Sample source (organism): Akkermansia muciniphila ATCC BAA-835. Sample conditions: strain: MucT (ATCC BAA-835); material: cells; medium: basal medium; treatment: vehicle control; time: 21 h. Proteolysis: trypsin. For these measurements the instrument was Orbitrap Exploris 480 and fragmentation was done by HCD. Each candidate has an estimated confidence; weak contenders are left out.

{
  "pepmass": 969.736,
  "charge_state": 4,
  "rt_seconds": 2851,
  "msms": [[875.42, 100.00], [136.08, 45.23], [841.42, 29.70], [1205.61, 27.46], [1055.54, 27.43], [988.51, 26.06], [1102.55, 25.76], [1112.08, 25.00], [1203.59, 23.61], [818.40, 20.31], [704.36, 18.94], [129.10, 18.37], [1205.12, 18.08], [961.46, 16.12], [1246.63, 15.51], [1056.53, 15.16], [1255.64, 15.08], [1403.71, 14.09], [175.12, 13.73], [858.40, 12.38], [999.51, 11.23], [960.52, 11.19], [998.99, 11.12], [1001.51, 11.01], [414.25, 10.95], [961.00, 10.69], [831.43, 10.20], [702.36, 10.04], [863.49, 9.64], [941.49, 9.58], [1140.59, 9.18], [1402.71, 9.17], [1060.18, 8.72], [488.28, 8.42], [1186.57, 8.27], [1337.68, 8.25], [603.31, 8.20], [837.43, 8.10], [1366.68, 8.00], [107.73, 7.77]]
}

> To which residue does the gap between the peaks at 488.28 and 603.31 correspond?
Between the peaks lies a gap of 115.03, matching aspartate (D), for which the residue mass is 115.03.

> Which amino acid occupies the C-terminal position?
That is arginine (R).

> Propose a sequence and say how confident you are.
FVKEYRDSTYLKTAMYLLGETYTNLGNTDEAIR [0.99]

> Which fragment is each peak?
875.42 y8, 136.08 immonium Y, 1055.54 b17(2+), 988.51 y9, 1102.55 y10, 1112.08 b18(2+), 1203.59 y11, 818.40 y7, 704.36 y6, 1205.12 b20(2+), 1246.63 b21-18(2+), 1255.64 b21(2+), 1403.71 b11 M+1, 175.12 y1, 858.40 y8-17, 998.99 b16(2+), 1140.59 b19(2+), 1402.71 b11, 488.28 y4, 1186.57 y11-17, 603.31 y5, 837.43 b21(3+), 1366.68 y12

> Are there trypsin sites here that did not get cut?
3 left uncut: after K3, R6 and K12.